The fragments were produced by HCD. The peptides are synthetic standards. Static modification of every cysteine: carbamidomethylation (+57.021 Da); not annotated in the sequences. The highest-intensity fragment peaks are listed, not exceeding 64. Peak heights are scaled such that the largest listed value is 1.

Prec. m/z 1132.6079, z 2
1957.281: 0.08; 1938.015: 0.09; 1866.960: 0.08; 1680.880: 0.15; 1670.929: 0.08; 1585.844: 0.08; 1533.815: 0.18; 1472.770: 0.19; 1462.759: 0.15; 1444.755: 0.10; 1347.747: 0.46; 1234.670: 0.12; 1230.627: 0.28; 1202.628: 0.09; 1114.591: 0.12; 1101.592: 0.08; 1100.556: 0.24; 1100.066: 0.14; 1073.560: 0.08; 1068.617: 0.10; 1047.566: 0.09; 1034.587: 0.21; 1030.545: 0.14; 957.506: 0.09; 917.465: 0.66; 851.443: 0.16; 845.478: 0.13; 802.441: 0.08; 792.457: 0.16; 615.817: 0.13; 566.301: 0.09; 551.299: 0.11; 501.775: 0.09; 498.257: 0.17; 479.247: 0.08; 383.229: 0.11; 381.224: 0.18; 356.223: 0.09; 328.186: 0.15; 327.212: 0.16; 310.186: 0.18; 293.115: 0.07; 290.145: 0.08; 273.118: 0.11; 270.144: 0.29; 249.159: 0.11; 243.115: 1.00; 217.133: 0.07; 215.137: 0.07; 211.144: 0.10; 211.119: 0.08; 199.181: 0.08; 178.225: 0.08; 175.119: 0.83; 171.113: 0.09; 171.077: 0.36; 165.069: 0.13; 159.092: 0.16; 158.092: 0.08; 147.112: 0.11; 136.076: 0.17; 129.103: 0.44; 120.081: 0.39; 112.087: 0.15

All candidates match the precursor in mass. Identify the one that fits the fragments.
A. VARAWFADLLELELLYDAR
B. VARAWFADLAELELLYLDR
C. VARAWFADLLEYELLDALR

Candidate B, VARAWFADLAELELLYLDR. Count the b and y ions that match: 14 for A, 24 for B and 14 for C.

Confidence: 0.99
Fragment annotation: 112.087 (Imm-R-17) | 120.081 (Imm-F) | 136.076 (Imm-Y) | 158.092 (y1-17) | 159.092 (Imm-W) | 171.113 (b2) | 175.119 (y1) | 273.118 (y2-17) | 290.145 (y2) | 310.186 (b3-17) | 327.212 (b3) | 381.224 (b4-17) | 551.299 (b10(2+)) | 566.301 (y4) | 615.817 (b11(2+)) | 792.457 (y6) | 802.441 (b7) | 917.465 (b8) | 1030.545 (b9) | 1034.587 (y8) | 1047.566 (y17(2+)) | 1101.592 (b10) | 1202.628 (a11) | 1230.627 (b11) | 1234.670 (y10) | 1347.747 (y11) | 1444.755 (y12-18) | 1462.759 (y12) | 1472.770 (b13) | 1533.815 (y13) | 1585.844 (b14) | 1680.880 (y14) | 1866.960 (y15) | 1938.015 (y16)